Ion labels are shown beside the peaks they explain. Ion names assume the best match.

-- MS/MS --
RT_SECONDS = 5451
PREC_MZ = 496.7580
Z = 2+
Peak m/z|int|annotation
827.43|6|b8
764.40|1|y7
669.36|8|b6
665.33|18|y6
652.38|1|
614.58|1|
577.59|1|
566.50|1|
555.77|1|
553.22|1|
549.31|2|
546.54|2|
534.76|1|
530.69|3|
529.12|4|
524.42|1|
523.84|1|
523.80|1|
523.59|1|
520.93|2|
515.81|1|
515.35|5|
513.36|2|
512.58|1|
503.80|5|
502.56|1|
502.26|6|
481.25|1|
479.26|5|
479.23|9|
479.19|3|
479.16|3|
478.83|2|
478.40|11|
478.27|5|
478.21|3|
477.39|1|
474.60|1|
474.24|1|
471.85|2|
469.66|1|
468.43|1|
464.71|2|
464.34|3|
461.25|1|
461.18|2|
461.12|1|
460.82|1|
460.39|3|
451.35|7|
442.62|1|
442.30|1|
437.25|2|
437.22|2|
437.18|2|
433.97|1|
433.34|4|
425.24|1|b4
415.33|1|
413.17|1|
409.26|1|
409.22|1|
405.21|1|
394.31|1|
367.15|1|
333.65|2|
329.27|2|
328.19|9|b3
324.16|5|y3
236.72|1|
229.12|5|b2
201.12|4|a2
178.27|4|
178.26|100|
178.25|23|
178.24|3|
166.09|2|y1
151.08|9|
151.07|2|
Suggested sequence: DIVPPFSAF
Reliability: high
Modified residues: none; Theoretical neutral mass: 991.5015 Da; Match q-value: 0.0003; Source protein: Glutamate carboxypeptidase 2 (FOLH1, Q04609); Position in protein: 156-164

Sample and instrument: Species of origin: Homo sapiens. Tissue lysed in CHAPS buffer; HLA-I (W6/32) and HLA-II (Tü39/L243) immunoaffinity purification, TFA elution, ultrafiltration; some ZipTip C18 desalted, others direct injection; label-free DDA on Orbitrap Fusion Lumos. Sample conditions: material: brain tumor tissue; clinical group: medulloblastoma; extract: HLA class I immunoprecipitation (W6/32). Sample preparation did not include digestion with a protease. Instrument: Orbitrap Fusion Lumos; fragmentation: CID.